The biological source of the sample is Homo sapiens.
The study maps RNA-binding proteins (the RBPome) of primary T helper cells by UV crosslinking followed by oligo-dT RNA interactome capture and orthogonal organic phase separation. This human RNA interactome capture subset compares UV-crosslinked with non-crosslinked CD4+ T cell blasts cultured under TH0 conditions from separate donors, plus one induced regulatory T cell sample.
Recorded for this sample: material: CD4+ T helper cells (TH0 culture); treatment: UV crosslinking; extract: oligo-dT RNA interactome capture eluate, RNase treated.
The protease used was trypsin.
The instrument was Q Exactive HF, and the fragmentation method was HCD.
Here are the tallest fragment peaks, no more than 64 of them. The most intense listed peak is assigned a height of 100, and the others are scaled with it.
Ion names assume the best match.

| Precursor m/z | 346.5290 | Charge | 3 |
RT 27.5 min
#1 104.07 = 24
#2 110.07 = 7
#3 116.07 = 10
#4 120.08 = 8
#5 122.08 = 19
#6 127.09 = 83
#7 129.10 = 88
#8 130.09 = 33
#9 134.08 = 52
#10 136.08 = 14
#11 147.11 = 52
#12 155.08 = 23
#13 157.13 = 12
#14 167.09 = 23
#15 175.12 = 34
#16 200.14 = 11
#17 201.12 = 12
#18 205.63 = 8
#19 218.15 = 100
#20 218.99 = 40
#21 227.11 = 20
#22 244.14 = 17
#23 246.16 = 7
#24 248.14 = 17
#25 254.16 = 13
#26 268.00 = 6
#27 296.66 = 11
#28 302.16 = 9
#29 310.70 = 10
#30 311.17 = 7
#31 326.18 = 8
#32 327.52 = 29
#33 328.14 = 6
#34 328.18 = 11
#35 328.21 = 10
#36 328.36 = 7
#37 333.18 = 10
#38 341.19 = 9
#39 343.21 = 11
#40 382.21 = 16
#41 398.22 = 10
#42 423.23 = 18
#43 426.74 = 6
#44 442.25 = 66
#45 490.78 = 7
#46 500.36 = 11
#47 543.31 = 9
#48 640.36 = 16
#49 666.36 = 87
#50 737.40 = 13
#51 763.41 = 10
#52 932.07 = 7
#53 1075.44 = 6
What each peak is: y1 (147.11) | y2 (218.15) | y3 (333.18) | y3^2 (167.09) | y5 (543.31) | y6 (640.36) | y8^2 (442.25) | y9^2 (490.78) | y9^3 (327.52) | b2 (155.08) | b4 (398.22) | b5^2 (248.14) | b6^2 (296.66) | y1-18 (129.10) | y1-17 (130.09) | y2-18 (200.14) | y2-17 (201.12) | a2 (127.09) | internal-SR (244.14) | internal-PSR (341.19) | internal-PPLD (423.23)
Best match: GPSRPPLDAK - 99%
Modified residues: none
Precursor mass error: -1.3 ppm
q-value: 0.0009
Source protein: DNA dC->dU-editing enzyme APOBEC-3G (APOBEC3G, Q9HC16)
Residues: 43-52
Organism: Homo sapiens
Order not fixed by the main ion series: S3-R4